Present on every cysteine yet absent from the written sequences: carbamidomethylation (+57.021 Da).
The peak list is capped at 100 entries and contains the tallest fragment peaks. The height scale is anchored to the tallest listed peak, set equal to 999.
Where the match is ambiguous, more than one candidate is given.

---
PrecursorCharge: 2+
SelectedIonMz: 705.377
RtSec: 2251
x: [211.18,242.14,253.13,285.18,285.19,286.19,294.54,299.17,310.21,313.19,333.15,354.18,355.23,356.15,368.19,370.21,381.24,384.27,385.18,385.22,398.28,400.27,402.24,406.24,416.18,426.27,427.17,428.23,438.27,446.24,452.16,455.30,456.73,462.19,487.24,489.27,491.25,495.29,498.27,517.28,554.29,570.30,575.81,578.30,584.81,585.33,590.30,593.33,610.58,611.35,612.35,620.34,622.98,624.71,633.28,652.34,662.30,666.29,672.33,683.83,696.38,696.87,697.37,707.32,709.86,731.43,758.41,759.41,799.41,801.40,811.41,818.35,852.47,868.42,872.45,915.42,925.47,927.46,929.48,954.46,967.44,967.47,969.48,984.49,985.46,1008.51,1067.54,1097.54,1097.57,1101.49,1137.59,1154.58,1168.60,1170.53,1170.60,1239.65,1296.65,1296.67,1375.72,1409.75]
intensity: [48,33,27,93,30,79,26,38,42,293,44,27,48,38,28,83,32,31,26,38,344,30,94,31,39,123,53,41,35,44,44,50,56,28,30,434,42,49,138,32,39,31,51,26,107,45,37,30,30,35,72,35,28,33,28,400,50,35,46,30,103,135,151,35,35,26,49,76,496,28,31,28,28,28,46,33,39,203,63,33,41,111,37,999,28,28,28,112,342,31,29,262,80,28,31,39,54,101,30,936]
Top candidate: IGAALGQFYSQVR (confidence 99%)
Modified residues: none; Chemical formula: C64H100N18O18; Theoretical neutral mass: 1408.7463 Da; Explained intensity: 64%; Backbone bonds with an ion: 10 of 12; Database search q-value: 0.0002; Peptide ends: one end was not made by the enzyme
Ions assigned: 313.19 b4, 333.15 internal GQF, 370.21 internal ALGQ, 385.22 y3-NH3, 398.28 a5, 402.24 y3, 426.27 b5, 446.24 internal LGQF, 489.27 y4, 575.81 y10-H2O++, 584.81 y10++, 593.33 b7-H2O, 611.35 b7, 620.34 y11++, 652.34 y5, 696.38 prec-H2O++, 696.87 prec-NH3++, 758.41 b8, 799.41 y6, 927.46 y7, 967.47 y8-NH3, 984.49 y8, 1008.51 b10, 1097.57 y9, 1168.60 y10, 1239.65 y11, 1296.67 y12, 1409.75 prec

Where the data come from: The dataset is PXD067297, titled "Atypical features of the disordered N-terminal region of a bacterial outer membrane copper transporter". Source organism: Caulobacter vibrioides NA1000. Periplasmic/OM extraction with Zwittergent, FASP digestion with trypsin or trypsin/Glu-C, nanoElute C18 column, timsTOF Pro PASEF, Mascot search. Experimental condition: strain: NA1000; medium: PYE. Proteins were cut into peptides with trypsin. What were the spectra measured on? timsTOF Pro.